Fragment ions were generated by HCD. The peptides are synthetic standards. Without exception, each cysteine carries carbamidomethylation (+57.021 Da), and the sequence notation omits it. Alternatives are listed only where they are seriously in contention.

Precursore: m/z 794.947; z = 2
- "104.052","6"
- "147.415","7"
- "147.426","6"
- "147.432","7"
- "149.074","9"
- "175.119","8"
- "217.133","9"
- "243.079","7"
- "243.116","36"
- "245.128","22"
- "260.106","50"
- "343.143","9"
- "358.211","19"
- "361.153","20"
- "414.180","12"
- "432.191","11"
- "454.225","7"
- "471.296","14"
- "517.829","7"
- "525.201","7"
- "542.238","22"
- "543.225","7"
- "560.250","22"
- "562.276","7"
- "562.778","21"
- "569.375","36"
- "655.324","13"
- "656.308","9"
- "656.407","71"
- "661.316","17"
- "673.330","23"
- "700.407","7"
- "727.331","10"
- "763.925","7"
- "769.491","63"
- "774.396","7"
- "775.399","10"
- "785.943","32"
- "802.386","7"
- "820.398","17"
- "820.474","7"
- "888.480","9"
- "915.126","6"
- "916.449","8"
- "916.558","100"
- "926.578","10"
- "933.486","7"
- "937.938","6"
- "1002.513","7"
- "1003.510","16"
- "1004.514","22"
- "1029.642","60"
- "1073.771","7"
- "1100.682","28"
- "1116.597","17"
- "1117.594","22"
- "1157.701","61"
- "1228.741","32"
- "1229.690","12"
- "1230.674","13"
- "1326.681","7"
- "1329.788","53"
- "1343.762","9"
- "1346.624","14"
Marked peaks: 104.052 is imm. M, 175.119 is y1, 243.079 is b2-NH3, 260.106 is b2, 343.143 is b3-H2O, 361.153 is b3, 414.180 is b4-H2O, 432.191 is b4, 542.238 is b6-H2O, 543.225 is b6-NH3, 560.250 is b6, 569.375 is y5, 655.324 is b7-H2O, 656.308 is b7-NH3, 656.407 is y6, 673.330 is b7, 769.491 is y7, 785.943 is p-H2O++, 802.386 is b8-H2O, 820.398 is b8, 916.449 is b9-NH3, 916.558 is y8, 933.486 is b9, 1002.513 is b10-H2O, 1029.642 is y9, 1100.682 is y10, 1157.701 is y11, 1228.741 is y12, 1329.788 is y13
Assignment: MQTAGALFISPALIR 0.99
PTMs: none
Chemical formula: C72H121N19O19S
Monoisotopic mass: 1587.8807 Da
Bonds covered: 10 of 14